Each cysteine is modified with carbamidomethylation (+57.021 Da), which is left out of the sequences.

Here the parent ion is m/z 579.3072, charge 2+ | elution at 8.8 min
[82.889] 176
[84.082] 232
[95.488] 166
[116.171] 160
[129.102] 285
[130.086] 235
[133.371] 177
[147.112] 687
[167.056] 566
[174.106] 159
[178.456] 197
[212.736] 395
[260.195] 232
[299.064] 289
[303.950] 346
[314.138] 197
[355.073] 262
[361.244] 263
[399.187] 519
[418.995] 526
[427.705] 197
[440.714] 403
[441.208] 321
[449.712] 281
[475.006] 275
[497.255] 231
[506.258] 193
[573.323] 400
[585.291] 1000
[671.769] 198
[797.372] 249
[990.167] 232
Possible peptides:
1) YRQHPDTLK | 0.50
2) YRQHPDTIK | 0.50
The sequence fits with Ile and with Leu.
Identified fragments (first sequence): y1+ = 147.112, y2+ = 260.195, y3+ = 361.244, y5+ = 573.323, b4+ = 585.291, b6+ = 797.372, b6++ = 399.187, b7++ = 449.712, b8++ = 506.258, y1-H2O+ = 129.102, y1-NH3+ = 130.086, b7-H2O++ = 440.714, b8-H2O++ = 497.255, K-NH3 immonium = 84.082

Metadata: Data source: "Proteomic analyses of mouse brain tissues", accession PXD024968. Source species: Mus musculus. Digestion enzyme: trypsin. Fragmentation by HCD; spectra measured on Q Exactive HF.